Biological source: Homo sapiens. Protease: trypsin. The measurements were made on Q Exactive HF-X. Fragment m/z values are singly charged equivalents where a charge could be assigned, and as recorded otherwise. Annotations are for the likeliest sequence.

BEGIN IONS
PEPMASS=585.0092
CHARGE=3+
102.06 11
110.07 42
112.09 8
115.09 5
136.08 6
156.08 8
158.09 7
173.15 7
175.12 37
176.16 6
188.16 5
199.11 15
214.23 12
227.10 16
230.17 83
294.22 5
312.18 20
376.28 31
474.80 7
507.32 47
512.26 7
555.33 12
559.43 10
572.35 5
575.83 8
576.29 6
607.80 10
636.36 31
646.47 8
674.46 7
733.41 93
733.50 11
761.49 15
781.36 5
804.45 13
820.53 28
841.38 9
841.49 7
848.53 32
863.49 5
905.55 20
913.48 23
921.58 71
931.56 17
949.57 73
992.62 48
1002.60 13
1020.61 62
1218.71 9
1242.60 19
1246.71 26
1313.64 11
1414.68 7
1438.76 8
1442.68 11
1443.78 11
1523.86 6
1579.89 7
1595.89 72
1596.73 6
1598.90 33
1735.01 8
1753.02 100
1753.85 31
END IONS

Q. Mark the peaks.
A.
m/z 376.28: y1
m/z 507.32: y2
m/z 636.36: y3
m/z 733.41: y4
m/z 804.45: y5
m/z 294.22: b1++
m/z 674.46: b2
m/z 761.49: b3
m/z 848.53: b4
m/z 949.57: b5
m/z 1020.61: b6
m/z 1246.71: b8
m/z 931.56: b5-H2O
m/z 1002.60: b6-H2O
m/z 559.43: a1
m/z 646.47: a2
m/z 733.50: a3
m/z 820.53: a4
m/z 921.58: a5
m/z 992.62: a6
m/z 1218.71: a8
m/z 1753.02: parent
m/z 102.06: immonium E
m/z 230.17: whole tag

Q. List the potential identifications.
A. [TMT6plex]-K[TMT6plex]SSSTAPEMK[TMT6plex]
Conf.: 99%
Could also be: none

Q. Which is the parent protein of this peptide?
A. Transcription factor 20 (TCF20, Q9UGU0), residues 823 to 832.

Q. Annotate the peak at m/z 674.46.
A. The peak at m/z 674.46 is b2: the first 2 residues (KS), charge 1+.

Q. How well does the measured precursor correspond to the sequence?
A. That is an error of -0.1 ppm, since the calculated m/z is 585.0093.